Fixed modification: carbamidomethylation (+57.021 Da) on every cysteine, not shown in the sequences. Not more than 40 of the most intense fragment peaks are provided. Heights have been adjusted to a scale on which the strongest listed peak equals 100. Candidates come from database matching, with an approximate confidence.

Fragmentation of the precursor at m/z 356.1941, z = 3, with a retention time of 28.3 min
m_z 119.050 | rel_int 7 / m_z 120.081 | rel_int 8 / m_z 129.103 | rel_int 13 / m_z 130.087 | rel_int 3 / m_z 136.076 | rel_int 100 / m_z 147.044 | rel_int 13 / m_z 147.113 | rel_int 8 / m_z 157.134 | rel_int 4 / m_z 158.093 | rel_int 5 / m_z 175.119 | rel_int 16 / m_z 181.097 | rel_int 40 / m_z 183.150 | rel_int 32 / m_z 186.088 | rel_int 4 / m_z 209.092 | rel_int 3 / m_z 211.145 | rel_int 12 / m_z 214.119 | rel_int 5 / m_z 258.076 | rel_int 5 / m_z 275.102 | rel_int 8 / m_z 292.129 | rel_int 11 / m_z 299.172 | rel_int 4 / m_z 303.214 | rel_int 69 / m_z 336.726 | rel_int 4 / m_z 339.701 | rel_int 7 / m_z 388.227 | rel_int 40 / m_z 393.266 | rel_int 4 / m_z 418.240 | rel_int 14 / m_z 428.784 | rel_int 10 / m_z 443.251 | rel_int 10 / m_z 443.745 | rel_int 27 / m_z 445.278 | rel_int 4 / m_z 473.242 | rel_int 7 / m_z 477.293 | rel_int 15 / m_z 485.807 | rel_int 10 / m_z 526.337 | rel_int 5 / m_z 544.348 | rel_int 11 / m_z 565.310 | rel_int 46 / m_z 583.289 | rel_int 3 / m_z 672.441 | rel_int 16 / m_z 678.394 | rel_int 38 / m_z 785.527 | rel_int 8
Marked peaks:
imm F 120.081
imm Y 136.076
y1-NH3 158.093
y1 175.119
internal PL-CO 183.150
internal PL 211.145
b2-NH3 275.102
b2 292.129
y2 303.214
y5++ 339.701
y6++ 388.227
y3 418.240
y7-H2O++ 443.251
y7-NH3++ 443.745
internal PLFD 473.242
y4 565.310
y5 678.394
Top candidate: YQPLFDKR
Confidence: confident, 99%
Molecular formula: C50H75N13O13
Precursor mass error: -0.2 ppm
Explained intensity: 70%
Bond coverage: 6 of 7
Measured neutral mass: 1065.560 Da

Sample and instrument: Taxon: Homo sapiens. Spectra were acquired by HCD fragmentation.